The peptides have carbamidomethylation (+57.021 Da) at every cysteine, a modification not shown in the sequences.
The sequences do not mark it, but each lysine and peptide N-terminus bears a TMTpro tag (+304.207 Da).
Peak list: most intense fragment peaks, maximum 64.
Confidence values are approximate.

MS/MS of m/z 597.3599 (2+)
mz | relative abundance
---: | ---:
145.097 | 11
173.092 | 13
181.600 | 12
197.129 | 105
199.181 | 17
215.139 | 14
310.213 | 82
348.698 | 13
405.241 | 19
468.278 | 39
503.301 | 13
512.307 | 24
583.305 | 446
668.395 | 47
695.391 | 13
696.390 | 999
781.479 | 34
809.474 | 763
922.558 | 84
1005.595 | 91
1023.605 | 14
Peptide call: LYDILGVP
Est. probability: 98%
Modified residues: only the fixed ones
Molecular formula: C51[13C]7H93N9[15N]2O15
Theoretical neutral mass: 1192.7028 Da
Error: +2.0 ppm
Bonds covered: 4 of 7
Protein match: DnaJ homolog subfamily A member 2 (Dnaja2, Q9QYJ0)
Location: 9-16
Measured neutral mass: 1192.705 Da
Peptide ends: one end was not made by the enzyme
Fragment ions: [(197.129, "y2-H2O"), (215.139, "y2"), (668.395, "a3"), (696.390, "b3"), (781.479, "a4"), (809.474, "b4"), (922.558, "b5")]

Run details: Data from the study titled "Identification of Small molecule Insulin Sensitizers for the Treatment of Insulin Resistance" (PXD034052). Origin (species): Mus musculus. Experimental condition: multiplex: pooled TMTpro-16plex channels of mixed experimental conditions. The peptides result from digestion with trypsin. The measurements used Orbitrap Eclipse as the mass spectrometer and HCD for fragmentation.